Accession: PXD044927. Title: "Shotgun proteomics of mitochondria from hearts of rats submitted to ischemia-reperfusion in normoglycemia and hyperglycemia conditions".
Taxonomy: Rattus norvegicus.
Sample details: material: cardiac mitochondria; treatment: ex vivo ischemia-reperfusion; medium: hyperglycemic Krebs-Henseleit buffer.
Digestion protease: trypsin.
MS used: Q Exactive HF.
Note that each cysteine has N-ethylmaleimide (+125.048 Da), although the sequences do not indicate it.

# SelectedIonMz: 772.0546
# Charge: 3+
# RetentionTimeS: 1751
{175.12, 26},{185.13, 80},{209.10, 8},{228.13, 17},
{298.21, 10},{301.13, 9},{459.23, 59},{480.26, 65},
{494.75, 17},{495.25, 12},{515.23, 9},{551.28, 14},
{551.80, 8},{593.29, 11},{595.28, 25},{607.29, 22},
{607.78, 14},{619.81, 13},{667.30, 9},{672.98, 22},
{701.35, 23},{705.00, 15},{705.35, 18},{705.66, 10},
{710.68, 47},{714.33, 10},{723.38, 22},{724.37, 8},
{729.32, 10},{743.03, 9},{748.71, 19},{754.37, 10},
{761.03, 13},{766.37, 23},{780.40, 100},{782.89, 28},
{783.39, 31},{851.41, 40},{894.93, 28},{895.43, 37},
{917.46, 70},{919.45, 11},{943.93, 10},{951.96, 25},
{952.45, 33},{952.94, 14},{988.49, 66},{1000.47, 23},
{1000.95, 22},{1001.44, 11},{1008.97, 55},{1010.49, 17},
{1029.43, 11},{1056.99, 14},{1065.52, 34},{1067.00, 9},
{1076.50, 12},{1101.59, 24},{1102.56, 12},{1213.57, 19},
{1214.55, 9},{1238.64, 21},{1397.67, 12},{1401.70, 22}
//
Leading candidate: ALLNNSHYYHLAHGKDFASR (prob. 99%)
Modified residues: none | Chemical formula: C104H152N32O29 | Calculated monoisotopic mass: 2313.1403 Da | Precursor error: +0.7 ppm | Explained intensity: 77% | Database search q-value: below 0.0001 | Neutral mass: 2313.142 Da
Fragment ions:
175.12 → y1+
480.26 → y4+
595.28 → y5+
723.38 → y6+
780.40 → y7+
917.46 → y8+
459.23 → y8++
988.49 → y9+
494.75 → y9++
1101.59 → y10+
1238.64 → y11+
619.81 → y11++
1401.70 → y12+
701.35 → y12++
782.89 → y13++
851.41 → y14++
894.93 → y15++
951.96 → y16++
1008.97 → y17++
672.98 → y17+++
1065.52 → y18++
710.68 → y18+++
185.13 → b2+
298.21 → b3+
1213.57 → b10+
607.29 → b10++
1000.47 → y17-NH3++
1056.99 → y18-NH3++
895.43 → b8-H2O+
766.37 → parent-NH3+++
209.10 → internal-AH
228.13 → internal-LN
301.13 → internal-HY
783.39 → y13++ iso1
952.45 → y16++ iso1